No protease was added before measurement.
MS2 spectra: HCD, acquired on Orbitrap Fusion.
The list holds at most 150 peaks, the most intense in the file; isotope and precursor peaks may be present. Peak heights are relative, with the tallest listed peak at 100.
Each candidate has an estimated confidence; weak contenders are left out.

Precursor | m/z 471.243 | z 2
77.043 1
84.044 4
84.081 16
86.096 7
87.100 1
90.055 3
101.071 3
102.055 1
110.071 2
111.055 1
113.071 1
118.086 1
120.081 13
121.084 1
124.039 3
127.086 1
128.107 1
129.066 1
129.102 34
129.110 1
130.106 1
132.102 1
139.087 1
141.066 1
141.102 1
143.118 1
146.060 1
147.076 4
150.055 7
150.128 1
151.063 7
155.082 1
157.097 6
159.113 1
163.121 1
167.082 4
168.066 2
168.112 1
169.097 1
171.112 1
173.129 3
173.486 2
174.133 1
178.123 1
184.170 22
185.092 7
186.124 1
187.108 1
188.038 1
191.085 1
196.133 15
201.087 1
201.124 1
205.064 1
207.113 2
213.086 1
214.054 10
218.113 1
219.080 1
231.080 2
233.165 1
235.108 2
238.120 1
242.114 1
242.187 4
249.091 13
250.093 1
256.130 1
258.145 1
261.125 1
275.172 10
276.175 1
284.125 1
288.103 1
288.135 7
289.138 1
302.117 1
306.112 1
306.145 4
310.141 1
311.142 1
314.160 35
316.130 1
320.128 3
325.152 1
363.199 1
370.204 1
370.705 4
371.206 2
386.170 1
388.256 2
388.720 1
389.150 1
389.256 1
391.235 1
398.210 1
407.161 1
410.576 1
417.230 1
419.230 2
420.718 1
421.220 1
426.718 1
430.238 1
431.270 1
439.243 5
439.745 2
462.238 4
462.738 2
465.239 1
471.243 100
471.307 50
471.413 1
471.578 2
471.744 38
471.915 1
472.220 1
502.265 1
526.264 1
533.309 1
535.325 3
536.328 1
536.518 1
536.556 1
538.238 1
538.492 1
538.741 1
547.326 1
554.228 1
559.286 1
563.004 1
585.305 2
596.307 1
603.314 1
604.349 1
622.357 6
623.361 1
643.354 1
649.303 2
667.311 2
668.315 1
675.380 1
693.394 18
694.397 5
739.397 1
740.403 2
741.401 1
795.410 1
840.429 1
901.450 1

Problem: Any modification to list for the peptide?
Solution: Affirmative: oxidation on M2.

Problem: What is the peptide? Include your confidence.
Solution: TM(ox)ASFLKGA, near certain

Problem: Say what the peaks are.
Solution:
84.081: immonium K-NH3
86.096: immonium L/I
87.100: immonium L/I isotope
90.055: y1
120.081: immonium F
121.084: immonium F isotope
129.066: y2-H2O
147.076: y2
185.092: b2-CH4SO
231.080: b2-H2O
249.091: b2
250.093: b2 isotope
256.130: b3-CH4SO
258.145: y3-NH3
275.172: y3
276.175: y3 isotope
288.103: int M(ox)AS-H2O
288.135: int ASF-H2O
289.138: int ASF-H2O isotope
302.117: b3-H2O
306.112: int M(ox)AS
306.145: int ASF
320.128: b3
388.256: y4
388.720: y8-CH4SO^2+
389.150: b4-H2O
389.256: int FLK
398.210: b7^2+
407.161: b4
419.230: int ASFL
420.718: y8^2+
421.220: y8^2+ isotope
426.718: b8^2+
439.243: parent-CH4SO^2+
439.745: parent-CH4SO^2+ isotope
462.238: parent-H2O^2+
462.738: parent-H2O^2+ isotope
471.243: parent^2+
535.325: y5
536.328: y5 isotope
554.228: b5
603.314: b6-CH4SO
604.349: y6-H2O
622.357: y6
623.361: y6 isotope
649.303: b6-H2O
667.311: b6
668.315: b6 isotope
675.380: y7-H2O
693.394: y7
694.397: y7 isotope
795.410: b7
840.429: y8

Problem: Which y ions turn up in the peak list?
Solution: y1, y2, y3, y4, y5, y6, y7 and y8.